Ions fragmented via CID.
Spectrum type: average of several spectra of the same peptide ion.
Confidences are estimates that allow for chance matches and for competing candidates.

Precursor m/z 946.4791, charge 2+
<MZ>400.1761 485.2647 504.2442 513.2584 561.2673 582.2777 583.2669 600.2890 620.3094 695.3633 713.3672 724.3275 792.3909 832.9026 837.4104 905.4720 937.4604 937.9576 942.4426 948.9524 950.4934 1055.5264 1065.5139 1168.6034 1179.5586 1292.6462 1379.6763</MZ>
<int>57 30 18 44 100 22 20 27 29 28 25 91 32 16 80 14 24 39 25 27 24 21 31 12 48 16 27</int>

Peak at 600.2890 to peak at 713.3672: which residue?
The gap amounts to 113.0782; the matching residue is leucine or isoleucine (L/I) at residue mass 113.0841.

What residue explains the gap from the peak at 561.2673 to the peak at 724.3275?
Peak-to-peak difference 163.0602; matches tyrosine (Y), residue mass 163.0633.

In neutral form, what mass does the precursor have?
1890.944 Da; that is (m/z − 1.00728) times 2.

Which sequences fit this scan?
NIGDISINDILYGGSNAR
Probability: 0.99

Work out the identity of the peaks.
504.24 = y5; 561.27 = y6; 724.33 = y7; 837.41 = y8; 950.49 = y9; 1065.51 = y10; 1179.56 = y11; 1292.65 = y12; 1379.68 = y13; 832.90 = y16^2; 400.18 = b4; 513.26 = b5; 600.29 = b6; 713.37 = b7; 942.44 = b9; 1055.53 = b10; 1168.60 = b11; 582.28 = b6-18; 583.27 = b6-17; 695.36 = b7-18; 485.26 = a5; 937.46 = precursor-18^2; 937.96 = precursor-17^2

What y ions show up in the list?
y5, y6, y7, y8, y9, y10, y11, y12, y13 and y16.

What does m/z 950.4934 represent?
It is y9 at m/z 950.4934: the last 9 residues (ILYGGSNAR), charge 1+.

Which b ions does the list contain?
b4, b5, b6, b7, b9, b10 and b11.